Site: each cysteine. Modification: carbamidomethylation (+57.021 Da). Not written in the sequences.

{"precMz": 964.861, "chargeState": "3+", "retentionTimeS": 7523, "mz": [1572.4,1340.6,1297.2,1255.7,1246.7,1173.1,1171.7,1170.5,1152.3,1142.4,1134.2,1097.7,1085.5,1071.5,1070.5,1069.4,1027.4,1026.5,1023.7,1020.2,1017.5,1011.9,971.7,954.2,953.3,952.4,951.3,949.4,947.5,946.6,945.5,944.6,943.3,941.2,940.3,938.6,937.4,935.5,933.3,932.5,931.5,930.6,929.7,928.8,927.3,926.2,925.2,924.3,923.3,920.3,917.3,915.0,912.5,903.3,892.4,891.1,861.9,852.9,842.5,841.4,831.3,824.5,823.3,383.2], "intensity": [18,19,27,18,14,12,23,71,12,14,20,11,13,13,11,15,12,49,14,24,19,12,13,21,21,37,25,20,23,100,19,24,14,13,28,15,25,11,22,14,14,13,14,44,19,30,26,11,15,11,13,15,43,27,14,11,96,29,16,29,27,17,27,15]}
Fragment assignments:
y3 +TPR(+10.01) 383.2
y7 831.3
y16 2+ 861.9
y17 2+ +T 912.5
y19 2+ +VE 1026.5
b8 841.4
b9 +V 940.3
b10 +E 1069.4
b11 +T 1170.5
b24 2+ 1255.7
b8-H2O 823.3
b24-H2O 2+ 1246.7
b25-H2O 2+ 1297.2
b8-H2O isotope 824.5
b8 isotope 842.5
b9 isotope 941.2
b10 isotope 1070.5
Possible sequences:
- EVVEAVTIVETPPMVVVGIVGYVETPR(+10.01), fairly high, 90%
Mods: a heavy SILAC label on R27; Elemental formula: C125[13C]6H216N26[15N]4O40S; Calculated monoisotopic mass: 2891.5594 Da; Share of listed intensity explained: 35%; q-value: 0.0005; Stretches of unproven order: E1-I8, P12-V20, G21-E24, T25-R27

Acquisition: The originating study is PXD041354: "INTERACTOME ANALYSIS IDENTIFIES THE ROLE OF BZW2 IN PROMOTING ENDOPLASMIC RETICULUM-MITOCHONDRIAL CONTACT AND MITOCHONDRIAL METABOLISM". The sample was sourced from Homo sapiens. Sample conditions: strain: HEK293; material: cells; genotype: stable BZW2 expression; extract: anti-FLAG immunoprecipitation. The proteins were cleaved with trypsin. Instrument: Orbitrap Fusion; fragmentation: CID. Low-resolution MS/MS; allow 0.5 m/z on fragment masses.